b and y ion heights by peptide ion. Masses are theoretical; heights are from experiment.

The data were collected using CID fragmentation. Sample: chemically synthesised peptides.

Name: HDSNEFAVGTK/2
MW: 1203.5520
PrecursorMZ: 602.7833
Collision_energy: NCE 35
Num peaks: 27
248.160 3 y_2
253.093 48 b_2
292.109 6 b_5 2+
305.182 26 y_3
340.125 4 b_3
365.643 2 b_6 2+
376.203 1 y_7 2+
401.162 10 b_7 2+
404.250 18 y_4
433.224 1 y_8 2+
450.696 3 b_8 2+
454.168 4 b_4
475.287 11 y_5
479.207 2 b_9 2+
529.731 3 b_10 2+
534.254 1 y_10 2+
583.211 14 b_5
622.356 19 y_6
730.279 11 b_6
751.398 8 y_7
801.316 25 b_7
865.441 18 y_8
900.385 34 b_8
952.473 100 y_9
957.406 11 b_9
1058.454 8 b_10
1067.500 72 y_10

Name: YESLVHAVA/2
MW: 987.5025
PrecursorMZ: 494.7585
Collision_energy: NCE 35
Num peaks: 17
189.123 2 y_2
199.113 1 y_4 2+
260.160 1 y_3
293.113 34 b_2
365.182 2 b_6 2+
380.145 3 b_3
397.219 7 y_4
400.701 10 b_7 2+
413.227 1 y_8 2+
450.235 100 b_8 2+
592.298 2 b_5
609.372 4 y_6
696.404 57 y_7
729.357 4 b_6
800.394 7 b_7
825.446 2 y_8
899.462 6 b_8

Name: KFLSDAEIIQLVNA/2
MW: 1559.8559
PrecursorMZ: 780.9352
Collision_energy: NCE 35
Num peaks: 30
276.171 1 b_2
303.166 8 y_3
389.255 4 b_3
396.200 1 b_7 2+
416.250 12 y_4
452.742 1 b_8 2+
476.287 3 b_4
509.284 5 b_9 2+
544.309 44 y_5
573.314 25 b_10 2+
591.314 11 b_5
629.856 68 b_11 2+
657.393 41 y_6
662.351 15 b_6
679.390 92 b_12 2+
736.411 81 b_13 2+
770.477 9 y_7
791.393 18 b_7
899.520 5 y_8
904.477 58 b_8
970.557 5 y_9
1017.562 100 b_9
1085.584 3 y_10
1145.620 46 b_10
1172.616 5 y_11
1258.704 36 b_11
1285.700 2 y_12
1357.773 71 b_12
1432.768 1 y_13
1471.816 1 b_13

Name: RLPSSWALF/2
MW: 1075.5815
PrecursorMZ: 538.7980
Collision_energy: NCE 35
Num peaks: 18
166.086 7 y_1
270.192 2 b_2
271.158 1 b_5 2+
279.170 8 y_2
350.207 2 y_3
364.198 1 b_6 2+
367.245 1 b_3
399.716 9 b_7 2+
454.277 1 b_4
456.259 100 b_8 2+
536.287 1 y_4
623.319 1 y_5
710.351 1 y_6
727.389 5 b_6
798.426 18 b_7
807.404 2 y_7
911.510 26 b_8
920.488 1 y_8

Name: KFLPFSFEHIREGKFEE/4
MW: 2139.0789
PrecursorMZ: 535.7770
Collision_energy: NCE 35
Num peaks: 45
195.131 1 b_3 2+
243.657 1 b_4 2+
276.171 2 b_2
277.103 2 y_2
305.148 1 y_5 2+
317.192 1 b_5 2+
378.531 1 b_9 3+
382.196 10 y_9 3+
389.255 9 b_3
424.171 1 y_3
425.211 5 y_10 3+
447.719 6 y_7 2+
468.259 6 b_11 3+
474.233 37 y_11 3+
486.307 23 b_4
503.244 44 y_12 3+
504.261 18 y_8 2+
511.273 1 b_12 3+
530.281 1 b_13 3+
552.266 2 y_4
552.267 2 y_13 3+
567.293 4 b_9 2+
572.791 27 y_9 2+
572.979 27 b_14 3+
609.288 3 y_5
622.002 1 b_15 3+
623.835 2 b_10 2+
633.376 16 b_5
637.312 49 y_10 2+
665.016 19 b_16 3+
671.335 35 y_16 3+
710.846 75 y_11 2+
720.408 10 b_6
738.330 3 y_6
754.362 100 y_12 2+
766.406 1 b_12 2+
827.897 17 y_13 2+
867.476 11 b_7
876.423 58 y_14 2+
894.432 2 y_7
932.965 3 y_15 2+
996.519 1 b_8
1007.516 1 y_8
1144.575 1 y_9
1273.617 1 y_10

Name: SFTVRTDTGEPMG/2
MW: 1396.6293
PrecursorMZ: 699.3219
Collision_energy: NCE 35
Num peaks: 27
207.080 2 y_2
235.108 1 b_2
304.133 54 y_3
336.155 1 b_3
346.690 1 b_6 2+
404.203 1 b_7 2+
433.175 2 y_4
435.224 1 b_4
482.214 2 y_9 2+
483.238 1 b_9 2+
490.197 4 y_5
582.272 5 y_11 2+
591.244 13 y_6
591.325 13 b_5
596.286 21 b_11 2+
661.806 54 b_12 2+
692.373 1 b_6
706.271 1 y_7
807.319 10 y_8
807.400 10 b_7
908.447 9 b_8
963.420 5 y_9
965.469 4 b_9
1062.488 3 y_10
1094.511 100 b_10
1163.536 4 y_11
1191.564 1 b_11

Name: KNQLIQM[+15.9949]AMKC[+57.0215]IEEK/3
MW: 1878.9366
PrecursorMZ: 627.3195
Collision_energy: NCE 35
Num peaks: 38
186.106 1 b_3 2+
203.103 1 y_3 2+
243.145 3 b_2
276.155 12 y_2
299.190 1 b_5 2+
363.219 2 b_6 2+
371.204 1 b_3
405.198 2 y_3
436.737 2 b_7 2+
469.228 4 y_7 2+
472.255 11 b_8 2+
484.288 3 b_4
518.282 5 y_4
537.775 2 b_9 2+
578.264 6 y_9 2+
597.372 13 b_5
601.823 8 b_10 2+
642.293 5 y_10 2+
678.313 8 y_5
698.835 7 y_11 2+
725.430 4 b_6
738.380 5 b_12 2+
755.377 13 y_12 2+
802.901 33 b_13 2+
806.408 7 y_6
819.407 16 y_13 2+
872.466 2 b_7
876.428 100 y_14 2+
937.448 4 y_7
943.503 3 b_8
1008.485 4 y_8
1074.543 4 b_9
1155.521 1 y_9
1202.638 1 b_10
1283.579 1 y_10
1362.669 1 b_11
1396.663 1 y_11
1604.796 1 b_13

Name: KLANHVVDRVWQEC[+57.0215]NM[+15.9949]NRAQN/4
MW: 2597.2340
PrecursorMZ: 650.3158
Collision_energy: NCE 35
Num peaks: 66
214.137 1 b_4 2+
242.186 1 b_2
254.826 1 b_7 3+
261.119 1 y_2
282.666 1 b_5 2+
293.168 1 b_8 3+
313.223 1 b_3
332.156 7 y_3
332.200 7 b_6 2+
345.202 1 b_9 3+
375.172 1 y_6 2+
378.224 1 b_10 3+
381.735 2 b_7 2+
427.266 1 b_4
432.193 2 y_7 2+
439.248 1 b_8 2+
440.251 1 b_11 3+
482.937 3 b_12 3+
488.258 2 y_4
512.208 2 y_8 2+
517.299 1 b_9 2+
525.951 6 b_13 3+
564.325 13 b_5
566.833 2 b_10 2+
574.591 1 y_13 3+
576.730 2 y_9 2+
579.295 5 b_14 3+
602.300 8 y_5
612.934 9 y_14 3+
640.759 1 y_10 2+
659.873 5 b_11 2+
663.394 1 b_6
666.321 9 b_16 3+
704.335 3 b_17 3+
723.902 6 b_12 2+
724.666 5 y_17 3+
749.336 3 y_6
756.369 11 b_18 3+
762.462 1 b_7
762.680 1 y_18 3+
780.048 22 b_19 3+
783.333 1 y_12 2+
786.359 4 y_19 3+
788.423 10 b_13 2+
822.734 84 b_20 3+
824.054 100 y_20 3+
861.383 2 y_13 2+
863.379 3 y_7
868.438 5 b_14 2+
877.489 2 b_8
918.897 2 y_14 2+
925.460 5 b_15 2+
968.431 12 y_15 2+
998.978 1 b_16 2+
1017.965 1 y_16 2+
1023.409 1 y_8
1033.590 1 b_9
1086.495 1 y_17 2+
1132.659 1 b_10
1134.050 1 b_18 2+
1152.452 1 y_9
1169.568 1 b_19 2+
1280.511 1 y_10
1318.738 1 b_11
1446.796 1 b_12
1565.658 1 y_12

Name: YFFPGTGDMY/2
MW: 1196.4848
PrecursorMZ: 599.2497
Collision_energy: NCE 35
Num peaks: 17
182.081 11 y_1
311.139 28 b_2
313.122 4 y_2
428.149 1 y_3
458.207 52 b_3
485.170 10 y_4
555.260 15 b_4
586.218 6 y_5
612.282 3 b_5
643.239 10 y_6
713.329 13 b_6
740.292 100 y_7
770.351 1 b_7
885.378 6 b_8
887.360 8 y_8
1016.418 23 b_9
1034.429 1 y_9

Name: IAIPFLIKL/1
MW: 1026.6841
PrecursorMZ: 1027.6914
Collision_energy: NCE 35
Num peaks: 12
298.213 1 b_3
373.281 2 y_3
395.265 1 b_4
486.365 3 y_4
542.334 39 b_5
633.433 1 y_5
655.418 100 b_6
730.486 58 y_6
768.502 29 b_7
843.570 9 y_7
896.597 7 b_8
914.607 6 y_8